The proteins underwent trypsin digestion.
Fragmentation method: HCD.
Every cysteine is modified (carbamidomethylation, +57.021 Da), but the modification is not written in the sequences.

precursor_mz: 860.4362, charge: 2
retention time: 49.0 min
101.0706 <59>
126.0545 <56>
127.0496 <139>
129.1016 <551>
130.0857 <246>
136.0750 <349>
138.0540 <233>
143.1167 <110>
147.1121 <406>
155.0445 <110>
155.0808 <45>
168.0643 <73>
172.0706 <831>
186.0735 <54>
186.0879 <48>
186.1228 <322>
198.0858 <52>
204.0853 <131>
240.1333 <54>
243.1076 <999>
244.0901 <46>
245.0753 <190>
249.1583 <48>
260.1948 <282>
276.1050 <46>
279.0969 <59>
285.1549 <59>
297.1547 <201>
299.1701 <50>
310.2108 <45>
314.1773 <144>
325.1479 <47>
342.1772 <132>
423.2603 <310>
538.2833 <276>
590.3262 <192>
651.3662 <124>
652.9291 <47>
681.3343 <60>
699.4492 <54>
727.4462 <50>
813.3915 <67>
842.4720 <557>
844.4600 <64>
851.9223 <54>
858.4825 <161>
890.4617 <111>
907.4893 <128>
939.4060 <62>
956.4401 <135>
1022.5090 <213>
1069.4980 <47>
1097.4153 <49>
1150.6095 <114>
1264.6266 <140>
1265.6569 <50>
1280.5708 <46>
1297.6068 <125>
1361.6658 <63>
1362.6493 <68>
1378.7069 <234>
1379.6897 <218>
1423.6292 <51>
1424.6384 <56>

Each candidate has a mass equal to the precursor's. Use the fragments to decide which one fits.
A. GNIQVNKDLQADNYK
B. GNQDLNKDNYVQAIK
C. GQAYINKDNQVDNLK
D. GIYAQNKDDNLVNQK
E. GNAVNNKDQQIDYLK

It is E, GNAVNNKDQQIDYLK. Per candidate, the matched b and y ions number 3 for A, 3 for B, 3 for C, 1 for D and 15 for E.

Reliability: 0.99
Identified fragments:
147.1121: y1 +K
260.1948: y2 +L
423.2603: y3 +Y
538.2833: y4 +D
651.3662: y5 +I
907.4893: y7 +QQ
1022.5090: y8 +D
1150.6095: y9 +K
1378.7069: y11 +NN
172.0706: b2 +GN
243.1076: b3 +A
342.1772: b4 +V
813.3915: b8
1069.4980: b10 +QQ
1297.6068: b12 +ID
129.1016: y1-H2O
130.0857: y1-NH3
890.4617: y7-NH3
1361.6658: y11-NH3
155.0445: b2-NH3
325.1479: b4-NH3
681.3343: b7-NH3
1280.5708: b12-NH3
851.9223: precursor-NH3++
186.0879: int NA
244.0901: int DQ
279.0969: int DY
285.1549: int NAV
101.0706: immonium Q
136.0750: immonium Y